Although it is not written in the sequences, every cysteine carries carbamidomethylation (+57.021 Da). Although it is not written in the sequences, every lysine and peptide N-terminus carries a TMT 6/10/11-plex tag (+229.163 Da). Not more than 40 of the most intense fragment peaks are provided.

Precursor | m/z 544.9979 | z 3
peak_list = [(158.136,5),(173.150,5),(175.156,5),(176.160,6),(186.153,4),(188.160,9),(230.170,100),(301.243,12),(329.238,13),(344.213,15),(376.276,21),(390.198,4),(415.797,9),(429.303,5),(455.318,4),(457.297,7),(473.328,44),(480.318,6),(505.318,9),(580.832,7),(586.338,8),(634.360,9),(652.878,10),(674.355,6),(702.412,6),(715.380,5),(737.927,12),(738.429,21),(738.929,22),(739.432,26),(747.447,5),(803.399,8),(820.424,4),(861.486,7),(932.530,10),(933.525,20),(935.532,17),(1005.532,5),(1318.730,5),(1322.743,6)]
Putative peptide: VTDEEKPK
Confidence in the match: 99%
Mods: only the fixed ones | Calculated mass: 1631.9703 Da | Error: +1.0 ppm | Intensity explained: 48% | Bond coverage: 5 of 7 | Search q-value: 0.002 | Source protein: E3 ubiquitin-protein ligase UBR4 (Ubr4, A2AN08) | Position in protein: 1775-1782 | Stretches of unproven order: T2-E4
Assignments:
y1 376.276
y2 473.328
y3(2+) 415.797
y4(2+) 480.318
y7(2+) 652.878
b1 329.238
b4 674.355
b5 803.399
b6(2+) 580.832
y2-H2O 455.318
a1 301.243
intact tag 230.170

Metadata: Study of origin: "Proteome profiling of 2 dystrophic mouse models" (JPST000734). The sample was sourced from Mus musculus. Experimental condition: strain: C57BL/6 background; material: tibialis anterior muscle; health: mixed: healthy and Duchenne muscular dystrophy models; multiplexed genotypes: wild type, mdx, mdx52 (3 mice each); fraction: IEF fraction 64. Proteins were proteolysed with trypsin. Acquired on Q Exactive with HCD.